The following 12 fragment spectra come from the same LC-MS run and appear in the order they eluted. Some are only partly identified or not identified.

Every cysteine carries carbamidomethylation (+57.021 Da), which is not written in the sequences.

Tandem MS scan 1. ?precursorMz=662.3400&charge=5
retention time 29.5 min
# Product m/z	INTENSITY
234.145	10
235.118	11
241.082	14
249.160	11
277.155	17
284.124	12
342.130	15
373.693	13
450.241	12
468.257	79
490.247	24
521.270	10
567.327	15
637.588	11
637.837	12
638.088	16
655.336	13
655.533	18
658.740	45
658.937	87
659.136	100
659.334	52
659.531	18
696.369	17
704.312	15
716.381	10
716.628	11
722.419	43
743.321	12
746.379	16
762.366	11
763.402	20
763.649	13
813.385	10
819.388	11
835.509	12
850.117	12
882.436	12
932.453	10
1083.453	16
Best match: EETSSNLPGKEHPGRPPSSPTDATIGQYVKK
Confidence: 0.60
Explained peaks:
p-17^5 isotope 659.14
p-17^5 658.94
p-17^5 2nd isotope 659.33
p-18^5 658.74
y6 722.42
p-17^5 3rd isotope 659.53
b3-18 342.13
b2-18 241.08
b7-18 743.32
y7 835.51

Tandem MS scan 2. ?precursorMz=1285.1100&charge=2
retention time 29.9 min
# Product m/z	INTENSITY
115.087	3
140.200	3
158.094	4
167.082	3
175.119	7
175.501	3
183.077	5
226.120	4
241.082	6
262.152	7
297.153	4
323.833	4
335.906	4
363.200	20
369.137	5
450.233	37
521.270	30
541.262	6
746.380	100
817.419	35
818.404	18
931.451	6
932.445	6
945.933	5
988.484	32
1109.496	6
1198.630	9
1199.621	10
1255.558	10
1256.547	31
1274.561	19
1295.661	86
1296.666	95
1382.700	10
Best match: EASLGTQEQN[+0.9840]QSPPLGNAPQASTSR
Confidence: 0.45
Close rivals: EASLGTQ[+0.9840]EQNQSPPLGNAPQASTSR [0.25]; EASLGTQEQ[+0.9840]NQSPPLGNAPQASTSR [0.20]; EASLGTQEQNQ[+0.9840]SPPLGNAPQASTSR [0.10]
Too few site-determining ions to place the modification firmly.
Explained peaks under the best match:
y7 746.38
y13 isotope 1296.67
y13 1295.66
y4 450.23
y8 817.42
y10 988.48
b12-18 1256.55
y5 521.27
y3 363.20
b12 1274.56
y14 1382.70
y12 1198.63
y1 175.12
y2 262.15
y9 931.45
b6-18 541.26
b2-18 183.08
internal PQ 226.12
y1-17 158.09

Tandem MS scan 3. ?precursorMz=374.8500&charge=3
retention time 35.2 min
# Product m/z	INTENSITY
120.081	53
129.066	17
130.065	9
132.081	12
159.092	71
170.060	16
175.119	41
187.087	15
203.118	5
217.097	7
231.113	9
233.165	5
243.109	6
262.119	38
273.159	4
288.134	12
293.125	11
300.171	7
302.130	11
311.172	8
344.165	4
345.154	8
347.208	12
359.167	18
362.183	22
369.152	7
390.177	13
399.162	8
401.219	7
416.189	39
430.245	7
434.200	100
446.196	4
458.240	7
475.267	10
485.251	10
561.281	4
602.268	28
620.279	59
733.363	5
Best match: GAGGFLWGSDR
Confidence: 0.99
PTMs: none
Monoisotopic mass: 1121.5254 Da
Explained peaks:
y4 434.20
immonium W 159.09
y5 620.28
immonium F 120.08
y1 175.12
y4-18 416.19
internal GGF 262.12
y5-18 602.27
a5 362.18
y3-18 359.17
b2 129.07
b5 390.18
y5-17^2 302.13
b6-18 485.25
internal LW 300.17
b4 243.11
y6 733.36

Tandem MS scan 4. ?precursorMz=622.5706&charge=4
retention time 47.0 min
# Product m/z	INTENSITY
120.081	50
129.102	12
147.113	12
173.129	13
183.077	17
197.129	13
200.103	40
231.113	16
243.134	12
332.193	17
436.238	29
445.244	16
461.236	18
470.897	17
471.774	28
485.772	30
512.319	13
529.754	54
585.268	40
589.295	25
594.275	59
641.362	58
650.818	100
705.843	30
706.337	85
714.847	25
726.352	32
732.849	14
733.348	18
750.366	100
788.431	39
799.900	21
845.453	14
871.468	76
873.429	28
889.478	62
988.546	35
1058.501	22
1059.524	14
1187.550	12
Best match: IRELEFTVAQLEGQFHQENAK
Confidence: 0.99
PTMs: none
Monoisotopic mass: 2486.2554 Da
Explained peaks:
y13^2 750.37
y11^2 650.82
y12-17^2 706.34
b7-18 871.47
b7 889.48
y10^2 594.28
b5 641.36
y9^2 529.75
immonium F 120.08
internal AQ 200.10
y10-18^2 585.27
b6 788.43
b8 988.55
y6 726.35
b8-18^2 485.77
y12-18^2 705.84
b7-18^2 436.24
y7 873.43
y12^2 714.85
y5 589.30
y9 1058.50
y14^2 799.90
y4 461.24
y3 332.19
b7^2 445.24
b4 512.32
y10 1187.55
y1-18 129.10
internal EL 243.13
y1 147.11

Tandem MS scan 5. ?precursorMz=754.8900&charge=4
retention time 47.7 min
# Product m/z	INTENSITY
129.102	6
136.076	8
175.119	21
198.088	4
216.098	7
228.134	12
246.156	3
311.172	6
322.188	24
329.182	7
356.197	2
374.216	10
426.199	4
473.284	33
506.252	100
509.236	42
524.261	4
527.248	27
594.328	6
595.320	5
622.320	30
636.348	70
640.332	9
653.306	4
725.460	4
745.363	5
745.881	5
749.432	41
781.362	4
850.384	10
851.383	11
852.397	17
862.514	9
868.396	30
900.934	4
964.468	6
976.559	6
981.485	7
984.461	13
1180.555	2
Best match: KFFYSDQNVDSRDPVQLNLLYVQAR with an M+1 precursor
Confidence: 0.90
PTMs: none
Monoisotopic mass: 3014.5250 Da
Explained peaks:
y5 636.35
y6 749.43
y4 473.28
y1 175.12
y3 374.22
b14^2 850.38
y7 862.51
immonium Y 136.08
y8 976.56
y2 246.16

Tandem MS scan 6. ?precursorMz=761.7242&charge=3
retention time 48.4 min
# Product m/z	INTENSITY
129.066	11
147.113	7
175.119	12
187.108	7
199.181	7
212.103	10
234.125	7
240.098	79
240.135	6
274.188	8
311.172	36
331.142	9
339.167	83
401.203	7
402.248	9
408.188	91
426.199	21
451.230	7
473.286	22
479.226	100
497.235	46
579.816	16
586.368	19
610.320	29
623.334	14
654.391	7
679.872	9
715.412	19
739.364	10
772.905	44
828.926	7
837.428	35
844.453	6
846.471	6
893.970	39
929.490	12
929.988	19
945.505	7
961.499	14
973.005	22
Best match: [-17.0265]-QQVSALEGELSGRTEELAQVR
Confidence: 0.99
PTMs: cyclisation to pyroglutamate on the N-terminus
Monoisotopic mass: 2282.1503 Da
Explained peaks:
b5-18 479.23
b4-18 408.19
b3 339.17
b2 240.10
b5 497.24
y14^2 772.91
y16^2 893.97
a3 311.17
y15^2 837.43
b6 610.32
y18^2 973.01
y4 473.29
b4 426.20
y5 586.37
y6 715.41
y17^2 isotope 929.99
y10^2 579.82
y11^2 623.33
y17^2 929.49
y1 175.12
a2 212.10
b7 739.36
y3 402.25
y12^2 679.87
y2 274.19
internal VS 187.11
y8 945.51
internal SALE 401.20
y7 844.45

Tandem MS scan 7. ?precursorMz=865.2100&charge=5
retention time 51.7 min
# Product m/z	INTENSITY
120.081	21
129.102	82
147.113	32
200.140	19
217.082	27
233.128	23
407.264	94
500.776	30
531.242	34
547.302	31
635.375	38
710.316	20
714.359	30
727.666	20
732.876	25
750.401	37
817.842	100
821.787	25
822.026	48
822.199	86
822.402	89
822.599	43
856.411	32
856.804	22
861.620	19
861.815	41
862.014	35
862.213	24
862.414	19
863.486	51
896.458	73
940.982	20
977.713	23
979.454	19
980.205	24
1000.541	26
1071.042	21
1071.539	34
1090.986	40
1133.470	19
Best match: TDAKDQSSQGDEEKDPPKSHPYSVETPYGFHLDLDFLK with an M+1 precursor
Confidence: 0.90
PTMs: none
Monoisotopic mass: 4320.0135 Da
Explained peaks:
b15^2 817.84
y3 407.26
y1-18 129.10
y23^3 896.46
y7 863.49
b20^2 1090.99
y5 635.38
y6 750.40
b5 531.24
y18^2 isotope 1071.54
y1 147.11
internal PPKSH 547.30
y8^2 500.78
y18^3 714.36
b2 217.08
y8 1000.54
y12^2 732.88
y18^2 1071.04
immonium F 120.08
y16^2 940.98
b20^3 727.67
b11 1133.47
internal AK 200.14

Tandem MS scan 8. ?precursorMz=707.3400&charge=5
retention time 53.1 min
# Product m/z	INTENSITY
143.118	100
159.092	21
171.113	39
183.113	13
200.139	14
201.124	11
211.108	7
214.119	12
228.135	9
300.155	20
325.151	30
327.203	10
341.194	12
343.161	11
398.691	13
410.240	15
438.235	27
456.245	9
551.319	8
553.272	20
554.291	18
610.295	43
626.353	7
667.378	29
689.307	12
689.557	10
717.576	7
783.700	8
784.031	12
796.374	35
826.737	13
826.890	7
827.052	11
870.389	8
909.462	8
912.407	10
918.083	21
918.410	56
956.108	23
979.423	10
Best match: [+42.0106]-GIEVNLLGSMESESWGHRGEENGLLWGPDGHK
Confidence: 0.60
Explained peaks:
y25^3 isotope 918.41
y6 610.30
y7 796.37
internal EVN-18 325.15
y25^3 918.08
immonium W 159.09
y5 553.27
y7^2 398.69
y3 341.19
internal EVN 343.16
internal VNL 327.20
internal IEVN 456.25
y8 909.46

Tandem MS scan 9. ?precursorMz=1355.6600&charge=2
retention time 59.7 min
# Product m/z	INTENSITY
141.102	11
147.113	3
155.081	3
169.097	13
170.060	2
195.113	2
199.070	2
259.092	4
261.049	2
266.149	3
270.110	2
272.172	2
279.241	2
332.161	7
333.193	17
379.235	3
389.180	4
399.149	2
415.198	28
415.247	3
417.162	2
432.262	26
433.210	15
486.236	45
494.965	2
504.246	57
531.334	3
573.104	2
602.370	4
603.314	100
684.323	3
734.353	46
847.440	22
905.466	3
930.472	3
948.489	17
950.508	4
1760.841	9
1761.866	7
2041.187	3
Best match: [+42.0106]-AGYTAVMITPLASAETNEDMAVVWK
Confidence: 0.90
PTMs: acetylation on the N-terminus
Monoisotopic mass: 2709.3030 Da
Explained peaks:
y3 432.26
y2 333.19
y16 1760.84
y5 602.37
y1 147.11
y4 531.33

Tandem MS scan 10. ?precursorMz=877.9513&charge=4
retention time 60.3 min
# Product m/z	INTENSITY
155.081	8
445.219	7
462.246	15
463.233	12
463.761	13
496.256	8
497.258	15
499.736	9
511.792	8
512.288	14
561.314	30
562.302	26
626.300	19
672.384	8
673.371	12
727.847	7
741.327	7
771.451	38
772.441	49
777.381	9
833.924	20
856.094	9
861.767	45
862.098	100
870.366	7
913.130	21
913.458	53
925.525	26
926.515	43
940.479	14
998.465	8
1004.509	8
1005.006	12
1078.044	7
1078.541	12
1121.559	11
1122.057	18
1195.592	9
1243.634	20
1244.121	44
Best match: VPNHLPLPGPPFSFQ[+0.9840]NVLVVLEDKEDEHNAR
Confidence: 0.65
Close rivals: VPN[+0.9840]HLPLPGPPFSFQNVLVVLEDKEDEHNAR [0.20]; VPNHLPLPGPPFSFQNVLVVLEDKEDEHNAR with an M+1 precursor [0.10]; VPNHLPLPGPPFSFQN[+0.9840]VLVVLEDKEDEHNAR [0.05]
Explained peaks under the best match:
y22^3 862.10
y24^3 913.46
y21^2 1244.12
b7 771.45
b5 561.31
b9 925.53
y14^2 833.92
y5 626.30
y19^2 1122.06
y4 497.26
internal PNHL 462.25
y16^2 940.48
y18^2 1078.54
y17^2 1005.01
y8^2 499.74
y13^2 777.38
y20^2 1195.59
internal PG 155.08
b10^2 511.79
internal PNHLPL 672.38
internal PGPPF 496.26
y8 998.47
y12^2 727.85
y6 741.33
y7 870.37

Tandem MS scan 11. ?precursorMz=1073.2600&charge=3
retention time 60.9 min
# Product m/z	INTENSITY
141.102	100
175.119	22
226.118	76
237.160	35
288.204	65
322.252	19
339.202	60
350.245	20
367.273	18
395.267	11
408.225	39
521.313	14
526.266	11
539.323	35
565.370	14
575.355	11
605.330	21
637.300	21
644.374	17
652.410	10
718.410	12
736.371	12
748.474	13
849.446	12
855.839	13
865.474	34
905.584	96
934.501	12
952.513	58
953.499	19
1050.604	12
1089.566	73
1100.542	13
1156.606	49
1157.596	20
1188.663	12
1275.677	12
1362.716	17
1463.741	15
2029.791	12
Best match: [+42.0106]-VLLPQLSLPQGPEQVLTSSVHSFLSTELR
Confidence: 0.90
PTMs: acetylation on the N-terminus
Monoisotopic mass: 3216.7394 Da
Explained peaks:
internal PQ 226.12
y9 1089.57
y2 288.20
internal LPQ 339.20
y8 952.51
y21^2 1156.61
b2-18 237.16
internal PQLSL 539.32
y7 865.47
y1 175.12
y5 605.33
internal PQGPEQ 637.30
b3-18 350.25
y12 1362.72
y13 1463.74
y8-18 934.50
y11 1275.68
y6 718.41
b5-18 575.36

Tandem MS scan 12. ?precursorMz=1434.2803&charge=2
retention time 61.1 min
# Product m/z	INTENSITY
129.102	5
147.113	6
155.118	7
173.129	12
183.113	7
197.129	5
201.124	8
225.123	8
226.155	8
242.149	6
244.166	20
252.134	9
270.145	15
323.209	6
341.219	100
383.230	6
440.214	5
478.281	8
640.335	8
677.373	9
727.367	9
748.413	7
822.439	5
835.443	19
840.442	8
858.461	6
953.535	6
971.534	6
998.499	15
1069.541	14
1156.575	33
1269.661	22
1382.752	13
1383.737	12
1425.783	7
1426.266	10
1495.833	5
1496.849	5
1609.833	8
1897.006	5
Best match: LSSIQSQ[+0.9840]LLSSLNLLLSAYSAQAHPPK
Confidence: 0.55
Close rivals: LSSIQ[+0.9840]SQLLSSLNLLLSAYSAQAHPPK [0.40]
Too few site-determining ions to place the modification firmly.
Explained peaks under the best match:
y3 341.22
y11 1156.58
y12 1269.66
y2 244.17
y8 835.44
y9 998.50
b3-18 270.15
y10 1069.54
y13 1382.75
a2 173.13
b7-18 727.37
y6 677.37
b8-18 840.44
b2 201.12
y2-18 226.16
y4 478.28
y7 748.41
b2-18 183.11
p-17^2 1425.78
b4-18 383.23
b8 858.46
y3-18 323.21
y1 147.11
b9 971.53
internal IQ 242.15
b9-18 953.54
y18 1897.01
y1-18 129.10
y14 1495.83

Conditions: The sample originates from Homo sapiens. Protein cleavage by trypsin. The fragmentation method was HCD.